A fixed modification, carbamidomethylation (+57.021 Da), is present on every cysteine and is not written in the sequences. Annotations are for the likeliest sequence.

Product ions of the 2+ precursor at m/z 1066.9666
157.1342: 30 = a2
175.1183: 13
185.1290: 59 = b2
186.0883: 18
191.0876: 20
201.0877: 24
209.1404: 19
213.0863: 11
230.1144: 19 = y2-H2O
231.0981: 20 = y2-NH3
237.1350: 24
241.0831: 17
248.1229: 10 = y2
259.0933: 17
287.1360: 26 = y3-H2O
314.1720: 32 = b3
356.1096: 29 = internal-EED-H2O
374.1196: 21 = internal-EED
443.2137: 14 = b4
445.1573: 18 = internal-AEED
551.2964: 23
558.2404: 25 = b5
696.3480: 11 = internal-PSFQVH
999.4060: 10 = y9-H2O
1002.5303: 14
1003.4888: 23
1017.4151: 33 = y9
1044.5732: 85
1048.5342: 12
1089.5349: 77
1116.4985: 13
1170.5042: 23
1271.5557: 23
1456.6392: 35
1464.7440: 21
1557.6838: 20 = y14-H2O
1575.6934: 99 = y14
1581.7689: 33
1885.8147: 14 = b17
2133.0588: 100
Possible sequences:
#1 LAEEDPSFQVHTDEETGQT (90%)
Modifications: none
Formula: C89H133N23O38
Calculated monoisotopic mass: 2131.9182 Da
Error: +0.2 ppm
Explained intensity: 43%
Cleavages seen: 6 of 18
Protein match: Elongation factor G (fusA1, A0ABY3Z3I9)
Measured neutral mass: 2131.919 Da

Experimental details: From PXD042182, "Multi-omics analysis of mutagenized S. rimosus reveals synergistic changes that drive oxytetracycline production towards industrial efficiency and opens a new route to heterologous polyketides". The sample was prepared from Streptomyces rimosus subsp. rimosus. Glass-bead lysis in ammonium bicarbonate, trifluoroethanol, DTT/iodoacetamide, trypsin digestion, SepPak cleanup; nanoLC C18 67 min gradient on Q Exactive Plus, data-dependent top 10 HCD; MaxQuant label-free quantification. Sample details: material: cells. The digestion used trypsin. Charge deconvolution was applied to those fragments whose charge was readable.